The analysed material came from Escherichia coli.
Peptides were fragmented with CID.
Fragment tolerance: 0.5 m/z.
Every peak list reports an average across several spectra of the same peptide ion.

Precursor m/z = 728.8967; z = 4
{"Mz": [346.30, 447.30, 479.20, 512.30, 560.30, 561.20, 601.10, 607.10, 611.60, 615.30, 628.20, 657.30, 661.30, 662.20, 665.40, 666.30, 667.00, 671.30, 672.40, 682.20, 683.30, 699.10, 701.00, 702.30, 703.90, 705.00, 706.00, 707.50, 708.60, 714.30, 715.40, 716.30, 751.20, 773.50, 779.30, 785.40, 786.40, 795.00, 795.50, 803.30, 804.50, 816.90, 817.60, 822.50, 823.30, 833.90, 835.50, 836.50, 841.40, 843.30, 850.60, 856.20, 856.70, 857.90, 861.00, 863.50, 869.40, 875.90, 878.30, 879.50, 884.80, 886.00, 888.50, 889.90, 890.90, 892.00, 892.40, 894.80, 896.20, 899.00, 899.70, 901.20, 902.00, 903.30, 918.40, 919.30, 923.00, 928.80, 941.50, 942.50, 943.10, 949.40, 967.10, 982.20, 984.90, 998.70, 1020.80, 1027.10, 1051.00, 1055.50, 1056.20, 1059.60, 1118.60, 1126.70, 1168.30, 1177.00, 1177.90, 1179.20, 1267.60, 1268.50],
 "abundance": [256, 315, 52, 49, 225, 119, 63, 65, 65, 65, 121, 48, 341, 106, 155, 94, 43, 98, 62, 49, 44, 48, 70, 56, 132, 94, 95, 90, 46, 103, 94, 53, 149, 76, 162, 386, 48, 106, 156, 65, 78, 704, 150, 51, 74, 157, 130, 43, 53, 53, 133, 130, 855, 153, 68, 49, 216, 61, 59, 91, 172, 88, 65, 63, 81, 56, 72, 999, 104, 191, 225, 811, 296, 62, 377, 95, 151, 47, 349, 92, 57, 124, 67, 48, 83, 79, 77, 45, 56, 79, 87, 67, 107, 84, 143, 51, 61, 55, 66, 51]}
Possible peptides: {"LVLADGLIDASAQKPEM[+15.9949]IIDAATLTGAAK": 0.99}
Mods: oxidation on M17 | Molecular formula: C127H218N32O43S | Theoretical neutral mass: 2911.5576 Da | Share of listed intensity explained: 29% | Bonds covered: 13 of 28 | Source protein: Peptidase B (pepB, P37095) | Position in protein: 282-310
What each peak is:
y27(3+) 901.20
y10 918.40
b18(2+) 941.50
y7 661.30
y5 447.30
y4 346.30
y6 560.30
b17(2+) 884.80
b8 795.50
y18(2+) 923.00
b23-H2O(2+) 1168.30
y7 13C 662.20
y8-H2O 714.30
y10 13C 919.30
b22(2+) or y12-H2O 1126.70
b20(2+) 1055.50
y21(2+) 1059.60
b13 1267.60
b13 13C 1268.50
b5 512.30